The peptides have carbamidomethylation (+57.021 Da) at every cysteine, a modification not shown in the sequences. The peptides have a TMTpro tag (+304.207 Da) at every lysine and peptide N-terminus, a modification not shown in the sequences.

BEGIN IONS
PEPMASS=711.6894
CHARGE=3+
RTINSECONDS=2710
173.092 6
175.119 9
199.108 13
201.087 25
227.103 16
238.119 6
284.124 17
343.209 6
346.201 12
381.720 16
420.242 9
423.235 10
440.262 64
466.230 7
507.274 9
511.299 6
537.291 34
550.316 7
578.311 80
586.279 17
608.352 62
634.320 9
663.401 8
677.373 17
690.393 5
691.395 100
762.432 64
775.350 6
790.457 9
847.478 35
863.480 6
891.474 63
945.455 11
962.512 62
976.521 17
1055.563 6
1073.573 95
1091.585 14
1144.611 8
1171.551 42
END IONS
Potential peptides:
1) DSALAEAPEGLS[Phospho]PAPPAR 99%
Mods: phosphorylation on S12
Calculated mass: 2132.0476 Da
Precursor error: -0.6 ppm
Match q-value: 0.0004
Protein: Ubiquitin carboxyl-terminal hydrolase 42 (USP42, Q9H9J4)
Taxon: Homo sapiens
Order taken from the database: P8-E9, G10-L11, P16-A17
Fragment matches:
internal-AE-CO: 173.092
y1: 175.119
internal-PE-CO: 199.108
internal-AE: 201.087
internal-PE: 227.103
internal-PEG: 284.124
y3: 343.209
b1: 420.242
y4-NH3: 423.235
y4: 440.262
b2: 507.274
y5: 511.299
y11-H3PO4(2+): 537.291
a3: 550.316
b3: 578.311
y11(2+): 586.279
y6: 608.352
a4: 663.401
y7-H3PO4: 677.373
b4: 691.395
b5: 762.432
y7: 775.350
y8-H3PO4: 790.457
y9-H3PO4: 847.478
a6: 863.480
b6: 891.474
y9: 945.455
b7: 962.512
y10-H3PO4: 976.521
y11-H3PO4: 1073.573
y12-H3PO4: 1144.611
y11: 1171.551

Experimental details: The analysed material came from Homo sapiens. Sample details: run type: fraction series; extract: Fe-NTA phosphopeptide enrichment; fraction: 17. Digestion was done with trypsin. Fragmentation by HCD; spectra measured on Orbitrap Ascend.